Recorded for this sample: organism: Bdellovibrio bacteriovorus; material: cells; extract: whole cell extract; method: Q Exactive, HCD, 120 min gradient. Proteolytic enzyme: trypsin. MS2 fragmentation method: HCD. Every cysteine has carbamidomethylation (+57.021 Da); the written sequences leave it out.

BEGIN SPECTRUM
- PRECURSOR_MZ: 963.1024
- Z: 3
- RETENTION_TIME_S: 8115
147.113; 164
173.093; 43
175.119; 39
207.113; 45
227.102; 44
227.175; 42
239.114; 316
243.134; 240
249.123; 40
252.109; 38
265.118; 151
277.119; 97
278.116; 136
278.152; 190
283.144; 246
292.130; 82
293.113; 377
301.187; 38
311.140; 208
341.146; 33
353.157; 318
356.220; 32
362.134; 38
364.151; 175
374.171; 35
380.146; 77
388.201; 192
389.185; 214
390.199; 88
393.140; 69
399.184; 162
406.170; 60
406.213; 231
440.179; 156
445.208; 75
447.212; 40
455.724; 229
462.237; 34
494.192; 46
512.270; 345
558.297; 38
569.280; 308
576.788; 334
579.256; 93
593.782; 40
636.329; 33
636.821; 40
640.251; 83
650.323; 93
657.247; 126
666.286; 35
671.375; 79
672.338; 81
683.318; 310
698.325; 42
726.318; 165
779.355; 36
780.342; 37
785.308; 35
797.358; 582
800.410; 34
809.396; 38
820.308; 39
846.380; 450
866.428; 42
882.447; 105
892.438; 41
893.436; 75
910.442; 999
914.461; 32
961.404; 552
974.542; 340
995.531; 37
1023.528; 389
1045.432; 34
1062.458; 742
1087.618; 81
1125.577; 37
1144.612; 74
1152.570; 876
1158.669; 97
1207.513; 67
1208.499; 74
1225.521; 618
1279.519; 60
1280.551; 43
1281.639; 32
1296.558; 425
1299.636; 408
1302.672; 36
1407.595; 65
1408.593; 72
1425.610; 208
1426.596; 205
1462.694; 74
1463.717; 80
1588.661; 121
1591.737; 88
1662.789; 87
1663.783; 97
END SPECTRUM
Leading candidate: THNPEFALLEFYEAYTDYNYQMK
Confidence: 99%
Other candidates: none close
Modifications: none; Calculated monoisotopic mass: 2886.2847 Da; Error: +0.2 ppm; Share of listed intensity explained: 87%; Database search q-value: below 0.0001; Order not shown by the fragments: T1-H2, P4-E5
Matched peaks:
mz,ion
147.113,y1
227.102,int. PE
227.175,int. LL
239.114,b2
243.134,int. LE
249.123,int. EF-CO
252.109,int. HN
265.118,int. YT
277.119,int. EF
278.116,int. YN
278.152,y2
283.144,int. FY-CO
292.130,int. YQ
293.113,int. YE
311.140,int. FY
341.146,int. NPE
353.157,b3
356.220,int. LLE
362.134,int. YTD-H2O
364.151,int. YEA
374.171,int. PEF
380.146,int. YTD
388.201,y3-H2O
389.185,y3-NH3
393.140,int. DYN
399.184,b7++
406.170,int. NYQ
406.213,y3
440.179,int. EFY
445.208,int. PEFA
447.212,b8-NH3++
455.724,b8++
512.270,b9++
558.297,int. PEFAL
569.280,y4
576.788,b10++
579.256,b5
650.323,b11++
666.286,y5-NH3
671.375,int. PEFALL
683.318,y5
698.325,a6
726.318,b6
779.355,b7-H2O
797.358,b7
846.380,y6
882.447,a8
892.438,b8-H2O
910.442,b8
961.404,y7
995.531,a9
1023.528,b9
1045.432,y8-NH3
1062.458,y8
1152.570,b10
1207.513,y9-H2O
1208.499,y9-NH3
1225.521,y9
1279.519,y10-NH3
1281.639,b11-H2O
1296.558,y10
1299.636,b11
1407.595,y11-H2O
1408.593,y11-H2O M+1
1425.610,y11
1462.694,b12
1588.661,y12
1591.737,b13
1662.789,b14
1663.783,b14 M+1